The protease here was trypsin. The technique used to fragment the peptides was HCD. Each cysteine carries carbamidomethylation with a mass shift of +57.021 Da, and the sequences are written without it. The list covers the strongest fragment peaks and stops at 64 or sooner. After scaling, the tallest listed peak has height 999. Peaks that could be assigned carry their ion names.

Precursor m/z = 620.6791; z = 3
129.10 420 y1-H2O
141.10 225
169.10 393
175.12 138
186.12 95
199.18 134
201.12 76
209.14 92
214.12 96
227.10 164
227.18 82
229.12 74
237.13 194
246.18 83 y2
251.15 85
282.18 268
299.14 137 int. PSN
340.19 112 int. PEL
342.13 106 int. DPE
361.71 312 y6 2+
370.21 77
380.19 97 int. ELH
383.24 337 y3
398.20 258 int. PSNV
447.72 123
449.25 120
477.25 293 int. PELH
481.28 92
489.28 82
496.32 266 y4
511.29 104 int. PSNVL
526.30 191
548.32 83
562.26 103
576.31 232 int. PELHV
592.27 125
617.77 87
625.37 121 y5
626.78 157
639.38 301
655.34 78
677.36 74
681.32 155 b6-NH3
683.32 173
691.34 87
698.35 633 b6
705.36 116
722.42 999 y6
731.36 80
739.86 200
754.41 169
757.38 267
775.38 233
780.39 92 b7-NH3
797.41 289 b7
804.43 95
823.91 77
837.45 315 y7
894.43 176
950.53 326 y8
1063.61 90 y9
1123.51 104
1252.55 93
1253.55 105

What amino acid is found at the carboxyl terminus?
Lysine, written K.

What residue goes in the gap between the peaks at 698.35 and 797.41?
The distance between the peaks is 99.06, which fits the residue mass of valine (V), 99.07.

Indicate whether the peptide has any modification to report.
The answer is yes: carbamylation on the N-terminus.

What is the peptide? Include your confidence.
[Carbamyl]-DLKPSNVLLDPELHVK
Probability: 99%

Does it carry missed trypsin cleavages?
Zero.

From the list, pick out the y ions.
y2, y3, y4, y5, y6, y7, y8 and y9.

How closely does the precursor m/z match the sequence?
The m/z calculates to 620.6790, so the error is +0.1 ppm.

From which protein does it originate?
Receptor-interacting serine/threonine-protein kinase 3 (RIPK3, Q9Y572), residues 142 to 157.